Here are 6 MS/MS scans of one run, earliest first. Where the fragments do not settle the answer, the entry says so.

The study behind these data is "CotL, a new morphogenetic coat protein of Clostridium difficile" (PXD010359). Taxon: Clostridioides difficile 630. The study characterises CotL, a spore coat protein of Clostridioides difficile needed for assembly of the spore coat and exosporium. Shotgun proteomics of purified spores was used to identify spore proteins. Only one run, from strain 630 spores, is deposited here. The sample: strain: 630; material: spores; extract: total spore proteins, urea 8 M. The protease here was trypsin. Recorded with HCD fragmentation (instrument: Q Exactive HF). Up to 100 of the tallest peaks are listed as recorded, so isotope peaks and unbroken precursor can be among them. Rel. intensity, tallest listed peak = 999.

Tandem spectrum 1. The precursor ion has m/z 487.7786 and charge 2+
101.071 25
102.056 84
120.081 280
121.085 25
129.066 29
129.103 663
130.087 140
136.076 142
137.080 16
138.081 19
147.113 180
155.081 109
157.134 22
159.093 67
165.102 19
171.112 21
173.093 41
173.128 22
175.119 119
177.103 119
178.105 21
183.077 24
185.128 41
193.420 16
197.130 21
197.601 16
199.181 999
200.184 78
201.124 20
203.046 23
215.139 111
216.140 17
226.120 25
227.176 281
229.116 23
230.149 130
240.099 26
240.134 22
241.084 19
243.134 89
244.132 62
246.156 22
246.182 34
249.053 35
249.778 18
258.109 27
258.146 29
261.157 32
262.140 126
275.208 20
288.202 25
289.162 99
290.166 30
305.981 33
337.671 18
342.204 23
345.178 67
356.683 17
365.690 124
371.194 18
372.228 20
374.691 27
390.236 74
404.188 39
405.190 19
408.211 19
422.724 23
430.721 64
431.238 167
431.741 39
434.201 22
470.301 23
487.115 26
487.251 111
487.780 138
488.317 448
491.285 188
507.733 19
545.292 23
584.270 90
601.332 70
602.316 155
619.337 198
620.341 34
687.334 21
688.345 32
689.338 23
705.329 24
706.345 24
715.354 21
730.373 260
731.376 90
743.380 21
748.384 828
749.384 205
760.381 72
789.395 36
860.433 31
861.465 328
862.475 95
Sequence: LLEQTKDK
How sure: confident
Modified residues: none; Formula: C42H75N11O15; Bonds covered: 7 of 7; Neutral mass: 973.543 Da
Fragment annotation:
imm. Q: 101.07
imm. E: 102.06
y1-H2O: 129.10
y1-NH3: 130.09
y1: 147.11
a2: 199.18
a2 M+1: 200.18
internal LE-CO: 215.14
internal LE-CO M+1: 216.14
b2: 227.18
internal TK: 230.15
internal EQ-H2O: 240.10
internal LE: 243.13
y2-H2O: 244.13
internal EQ: 258.11
y2: 262.14
internal TKD: 345.18
y6-H2O^2+: 365.69
internal LEQ: 371.19
y3-H2O: 372.23
y6^2+: 374.69
y3: 390.24
y7-NH3^2+: 422.72
y7^2+: 431.24
y7^2+ M+1: 431.74
internal EQTK: 487.25
precursor^2+: 487.78
y4: 491.29
y5-H2O: 601.33
y5-NH3: 602.32
y5: 619.34
y5 M+1: 620.34
y6-H2O: 730.37
y6-H2O M+1: 731.38
y6: 748.38
y6 M+1: 749.38
y7: 861.47
y7 M+1: 862.48

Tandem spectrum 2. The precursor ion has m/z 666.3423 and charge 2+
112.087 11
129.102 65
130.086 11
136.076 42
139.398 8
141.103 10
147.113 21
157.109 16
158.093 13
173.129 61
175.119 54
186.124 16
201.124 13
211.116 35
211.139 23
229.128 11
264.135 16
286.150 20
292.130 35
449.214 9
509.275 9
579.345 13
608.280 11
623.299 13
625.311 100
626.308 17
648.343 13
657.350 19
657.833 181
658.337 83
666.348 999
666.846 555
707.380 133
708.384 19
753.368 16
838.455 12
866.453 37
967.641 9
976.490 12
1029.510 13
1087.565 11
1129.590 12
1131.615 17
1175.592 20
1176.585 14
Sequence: RAQGPDAGIYGAR
How sure: probable
Modified residues: none; Formula: C56H90N20O18; Bonds covered: 7 of 12; Neutral mass: 1330.670 Da
Fragment annotation:
imm. R-NH3: 112.09
imm. Y: 136.08
y1-H2O: 157.11
y1-NH3: 158.09
y1: 175.12
b2-NH3: 211.12
y2-NH3: 229.13
y3-NH3: 286.15
internal YGA: 292.13
y4-NH3: 449.21
b6-NH3: 608.28
b6: 625.31
precursor-H2O^2+: 657.35
precursor-NH3^2+: 657.83
precursor-NH3^2+ M+1: 658.34
precursor^2+: 666.35
precursor^2+ M+1: 666.85
y7: 707.38
y7 M+1: 708.38
b8: 753.37
a9: 838.46
b9: 866.45
y10: 976.49
b10: 1029.51
y12: 1175.59
y12 M+1: 1176.59

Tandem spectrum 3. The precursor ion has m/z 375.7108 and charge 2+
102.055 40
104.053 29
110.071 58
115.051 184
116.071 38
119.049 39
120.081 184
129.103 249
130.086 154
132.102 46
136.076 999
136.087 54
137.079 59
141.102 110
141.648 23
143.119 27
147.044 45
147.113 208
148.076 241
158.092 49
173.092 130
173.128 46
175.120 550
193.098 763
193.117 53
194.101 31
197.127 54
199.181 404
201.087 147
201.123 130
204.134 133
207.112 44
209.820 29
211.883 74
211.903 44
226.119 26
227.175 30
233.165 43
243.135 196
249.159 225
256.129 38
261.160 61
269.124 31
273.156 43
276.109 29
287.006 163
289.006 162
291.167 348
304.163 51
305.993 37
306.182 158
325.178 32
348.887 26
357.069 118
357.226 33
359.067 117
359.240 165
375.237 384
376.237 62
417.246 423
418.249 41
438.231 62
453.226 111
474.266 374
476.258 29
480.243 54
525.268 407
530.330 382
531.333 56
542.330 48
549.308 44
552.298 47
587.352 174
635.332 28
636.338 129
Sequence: not identified
Neutral mass: 749.407 Da

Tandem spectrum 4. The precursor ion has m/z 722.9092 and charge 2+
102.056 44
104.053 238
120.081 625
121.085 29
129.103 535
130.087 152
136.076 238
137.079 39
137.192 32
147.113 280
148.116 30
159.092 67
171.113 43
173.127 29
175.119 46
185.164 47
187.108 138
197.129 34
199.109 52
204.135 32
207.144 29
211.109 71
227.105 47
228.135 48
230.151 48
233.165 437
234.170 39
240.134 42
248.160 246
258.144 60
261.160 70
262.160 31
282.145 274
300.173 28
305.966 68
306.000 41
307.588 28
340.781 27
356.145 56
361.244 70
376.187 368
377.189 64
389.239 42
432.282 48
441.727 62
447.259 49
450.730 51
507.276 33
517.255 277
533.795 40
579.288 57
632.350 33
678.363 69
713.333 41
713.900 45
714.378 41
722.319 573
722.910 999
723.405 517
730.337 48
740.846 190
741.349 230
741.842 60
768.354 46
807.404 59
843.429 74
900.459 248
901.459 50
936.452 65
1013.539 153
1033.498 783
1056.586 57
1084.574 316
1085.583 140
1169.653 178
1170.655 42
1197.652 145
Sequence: SRDVGGTGLGLAITK
How sure: probable
Modified residues: none; Formula: C61H109N19O21; Bonds covered: 6 of 14; Neutral mass: 1443.804 Da
Fragment annotation:
y1-H2O: 129.10
y1-NH3: 130.09
y1: 147.11
y1 M+1: 148.12
internal GLG: 228.14
y2-H2O: 230.15
y2: 248.16
y3: 361.24
y4: 432.28
b10-H2O^2+: 441.73
b10^2+: 450.73
b11^2+: 507.28
precursor-H2O^2+: 713.90
precursor^2+: 722.91
precursor^2+ M+1: 723.41
b9: 843.43
b10: 900.46
b10 M+1: 901.46
b11: 1013.54
b12: 1084.57
b12 M+1: 1085.58
b13: 1197.65

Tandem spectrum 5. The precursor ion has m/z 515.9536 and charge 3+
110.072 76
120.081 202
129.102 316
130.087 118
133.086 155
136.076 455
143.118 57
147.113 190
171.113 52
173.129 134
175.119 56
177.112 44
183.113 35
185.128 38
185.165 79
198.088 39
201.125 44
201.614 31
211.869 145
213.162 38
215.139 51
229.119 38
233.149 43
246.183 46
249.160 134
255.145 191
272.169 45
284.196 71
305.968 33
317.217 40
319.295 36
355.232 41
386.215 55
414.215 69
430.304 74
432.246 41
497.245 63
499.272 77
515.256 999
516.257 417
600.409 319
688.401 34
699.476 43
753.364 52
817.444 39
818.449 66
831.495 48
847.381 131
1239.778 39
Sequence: YIHSMTNVGIIAVK
How sure: confident
Modified residues: none; Formula: C70H116N18O19S; Bonds covered: 7 of 13; Neutral mass: 1544.839 Da
Fragment annotation:
imm. H: 110.07
y1-H2O: 129.10
y1-NH3: 130.09
imm. Y: 136.08
internal GI-CO: 143.12
y1: 147.11
internal GI: 171.11
internal IA: 185.13
y2: 246.18
a2: 249.16
internal GII: 284.20
y3: 317.22
internal GIIA: 355.23
a3: 386.22
b3: 414.22
y4: 430.30
y6: 600.41
y7: 699.48
b7: 847.38

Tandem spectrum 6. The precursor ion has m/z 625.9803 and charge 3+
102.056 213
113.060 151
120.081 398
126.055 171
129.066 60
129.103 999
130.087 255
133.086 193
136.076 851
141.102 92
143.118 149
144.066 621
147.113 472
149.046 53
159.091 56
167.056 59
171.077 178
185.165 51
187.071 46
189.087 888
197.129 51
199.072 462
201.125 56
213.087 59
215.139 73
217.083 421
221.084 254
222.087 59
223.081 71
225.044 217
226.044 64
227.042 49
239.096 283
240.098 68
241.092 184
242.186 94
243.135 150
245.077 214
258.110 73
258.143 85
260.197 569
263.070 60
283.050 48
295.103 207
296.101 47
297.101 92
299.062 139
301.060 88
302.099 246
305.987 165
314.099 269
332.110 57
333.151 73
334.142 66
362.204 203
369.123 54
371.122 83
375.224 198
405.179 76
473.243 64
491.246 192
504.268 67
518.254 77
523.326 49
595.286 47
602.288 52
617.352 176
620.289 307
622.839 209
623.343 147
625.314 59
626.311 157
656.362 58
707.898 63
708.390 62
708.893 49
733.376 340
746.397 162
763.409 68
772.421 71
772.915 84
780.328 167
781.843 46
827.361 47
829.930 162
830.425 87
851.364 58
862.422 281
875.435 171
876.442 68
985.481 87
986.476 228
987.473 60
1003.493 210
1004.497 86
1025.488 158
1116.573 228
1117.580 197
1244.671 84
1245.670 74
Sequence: no confident match
Neutral mass: 1874.919 Da